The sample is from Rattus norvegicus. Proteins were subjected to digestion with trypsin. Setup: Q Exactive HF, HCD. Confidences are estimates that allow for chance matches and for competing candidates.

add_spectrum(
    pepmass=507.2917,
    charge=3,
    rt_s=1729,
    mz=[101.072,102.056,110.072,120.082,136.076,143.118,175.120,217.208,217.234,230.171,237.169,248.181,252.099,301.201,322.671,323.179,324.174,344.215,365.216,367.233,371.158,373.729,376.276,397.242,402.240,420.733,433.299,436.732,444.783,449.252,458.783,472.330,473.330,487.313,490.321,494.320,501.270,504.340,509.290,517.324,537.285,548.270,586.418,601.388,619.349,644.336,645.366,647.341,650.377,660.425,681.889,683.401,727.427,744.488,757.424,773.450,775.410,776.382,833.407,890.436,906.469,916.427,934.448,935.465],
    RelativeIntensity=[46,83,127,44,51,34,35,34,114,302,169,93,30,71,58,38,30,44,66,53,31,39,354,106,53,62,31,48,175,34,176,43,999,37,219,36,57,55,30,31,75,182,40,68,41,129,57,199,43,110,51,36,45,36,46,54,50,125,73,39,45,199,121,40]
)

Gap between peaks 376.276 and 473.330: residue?
The separation is 97.054, consistent with proline (P) at residue mass 97.053.

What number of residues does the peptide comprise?
Peptide length = 10 residues.

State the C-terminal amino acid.
Lysine, K.

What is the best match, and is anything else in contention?
1. (+229.16)-GTC(+57.02)VEGTIPK(+229.16) [99%]

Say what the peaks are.
473.330 [y2], 376.276 [y1], 230.171 [intact tag], 647.341 [b4], 548.270 [b3], 237.169 [y2(2+)], 776.382 [b5], 934.448 [b7], 102.056 [imm. E], 833.407 [b6], 619.349 [a4], 586.418 [y3], 744.488 [y5]

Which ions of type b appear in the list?
b3, b4, b5, b6 and b7.